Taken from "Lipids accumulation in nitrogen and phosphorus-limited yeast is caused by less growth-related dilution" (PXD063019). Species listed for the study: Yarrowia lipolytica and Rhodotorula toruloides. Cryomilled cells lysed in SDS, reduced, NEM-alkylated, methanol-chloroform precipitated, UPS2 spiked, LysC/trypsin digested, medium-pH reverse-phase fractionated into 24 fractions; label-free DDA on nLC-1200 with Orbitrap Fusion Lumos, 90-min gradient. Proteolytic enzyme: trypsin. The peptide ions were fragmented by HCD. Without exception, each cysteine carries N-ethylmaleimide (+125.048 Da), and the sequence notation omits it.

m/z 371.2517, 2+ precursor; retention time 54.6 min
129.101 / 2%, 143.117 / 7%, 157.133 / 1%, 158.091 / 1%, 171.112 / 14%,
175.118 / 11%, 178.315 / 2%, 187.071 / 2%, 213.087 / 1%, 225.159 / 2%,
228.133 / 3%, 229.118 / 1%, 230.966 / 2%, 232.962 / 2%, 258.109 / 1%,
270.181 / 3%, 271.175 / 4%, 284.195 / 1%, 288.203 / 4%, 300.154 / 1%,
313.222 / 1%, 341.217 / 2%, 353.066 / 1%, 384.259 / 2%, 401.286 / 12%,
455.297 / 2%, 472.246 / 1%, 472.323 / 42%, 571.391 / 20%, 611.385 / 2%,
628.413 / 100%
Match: IGVALLR, uncertain; IGVAIIR, uncertain
Mass alone cannot separate the I and L versions.
Fragment annotation, assuming the first: 175.118 y1; 288.203 y2; 401.286 y3; 472.323 y4; 571.391 y5; 628.413 y6; 171.112 b2; 270.181 b3; 341.217 b4; 158.091 y1-NH3; 271.175 y2-NH3; 384.259 y3-NH3; 455.297 y4-NH3; 611.385 y6-NH3; 143.117 a2; 313.222 a4; 228.133 int(GVA); 284.195 int(VAL)